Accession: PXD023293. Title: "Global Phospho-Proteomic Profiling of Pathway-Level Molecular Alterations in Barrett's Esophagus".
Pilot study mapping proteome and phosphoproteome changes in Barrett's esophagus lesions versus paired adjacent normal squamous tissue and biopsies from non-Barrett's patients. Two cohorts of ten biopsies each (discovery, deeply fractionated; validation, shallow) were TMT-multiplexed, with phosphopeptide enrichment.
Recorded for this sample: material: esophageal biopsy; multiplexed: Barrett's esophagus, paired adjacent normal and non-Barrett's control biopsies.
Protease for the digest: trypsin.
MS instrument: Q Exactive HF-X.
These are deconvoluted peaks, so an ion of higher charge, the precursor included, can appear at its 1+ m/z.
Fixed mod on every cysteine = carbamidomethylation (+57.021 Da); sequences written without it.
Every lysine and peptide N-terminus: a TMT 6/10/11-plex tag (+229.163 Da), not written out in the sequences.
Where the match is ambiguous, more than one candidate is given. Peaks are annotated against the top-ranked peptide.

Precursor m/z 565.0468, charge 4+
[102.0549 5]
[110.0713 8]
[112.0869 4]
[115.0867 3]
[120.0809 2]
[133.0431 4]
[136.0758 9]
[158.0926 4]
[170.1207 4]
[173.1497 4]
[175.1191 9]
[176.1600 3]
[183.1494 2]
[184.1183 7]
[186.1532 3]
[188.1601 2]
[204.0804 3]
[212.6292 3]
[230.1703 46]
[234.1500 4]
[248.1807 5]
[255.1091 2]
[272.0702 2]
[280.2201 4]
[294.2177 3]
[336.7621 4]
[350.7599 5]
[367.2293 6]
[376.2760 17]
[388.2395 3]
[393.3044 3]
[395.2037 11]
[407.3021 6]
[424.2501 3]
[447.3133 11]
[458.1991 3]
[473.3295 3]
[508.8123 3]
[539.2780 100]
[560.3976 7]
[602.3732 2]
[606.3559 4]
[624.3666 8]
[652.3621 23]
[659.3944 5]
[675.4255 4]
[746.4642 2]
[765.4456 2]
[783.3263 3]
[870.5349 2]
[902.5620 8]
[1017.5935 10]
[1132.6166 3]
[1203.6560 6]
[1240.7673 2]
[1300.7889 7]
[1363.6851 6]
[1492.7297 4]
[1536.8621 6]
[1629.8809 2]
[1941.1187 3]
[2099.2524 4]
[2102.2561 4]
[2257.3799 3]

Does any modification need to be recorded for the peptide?
The answer is no.

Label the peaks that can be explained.
y1 376.28 | y2 447.31 | y3 560.40 | y4 675.43 | y5 746.46 | y6 902.56 | y7 1017.59 | y8 1132.62 | y9 1203.66 | y10 1363.69 | y11 1492.73 | b1 367.23 | b1(2+) 184.12 | b2 424.25 | b2(2+) 212.63 | b3 539.28 | b4 652.36 | b5 765.45 | a4 624.37 | int ADDR 458.20 | imm E 102.05 | imm H 110.07 | imm R-17 112.09 | imm C(cam) 133.04 | intact tag 230.17

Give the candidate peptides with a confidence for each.
1. HGDLLECADDRADLAK - 99%

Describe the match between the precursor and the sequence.
The theoretical m/z is 565.0466, which gives an error of +0.3 ppm.